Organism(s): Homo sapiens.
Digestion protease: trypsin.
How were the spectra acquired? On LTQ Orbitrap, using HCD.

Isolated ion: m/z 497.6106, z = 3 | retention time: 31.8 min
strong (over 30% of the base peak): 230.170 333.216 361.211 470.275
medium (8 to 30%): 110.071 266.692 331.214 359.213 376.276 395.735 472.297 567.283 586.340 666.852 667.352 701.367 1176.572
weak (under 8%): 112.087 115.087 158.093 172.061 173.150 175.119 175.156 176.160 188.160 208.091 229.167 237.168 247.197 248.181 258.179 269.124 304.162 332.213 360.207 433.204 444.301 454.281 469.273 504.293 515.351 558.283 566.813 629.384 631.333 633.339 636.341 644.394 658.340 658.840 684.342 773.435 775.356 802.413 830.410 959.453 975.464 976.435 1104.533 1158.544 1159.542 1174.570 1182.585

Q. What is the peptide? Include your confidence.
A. (tmt)-ELNDEERK(tmt) (99%)

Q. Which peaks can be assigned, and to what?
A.
ion	m/z
y1	376.276
y2²⁺	266.692
y3²⁺	331.214
y4²⁺	395.735
y7²⁺	566.813
b1	359.213
b2	472.297
b3	586.340
b4	701.367
b5	830.410
b6	959.453
b7²⁺	558.283
y2-NH3	515.351
y2-NH3²⁺	258.179
y3-NH3	644.394
y4-NH3	773.435
b4-NH3	684.342
a2	444.301
a5	802.413
imm R-NH3	112.087
intact tag	230.170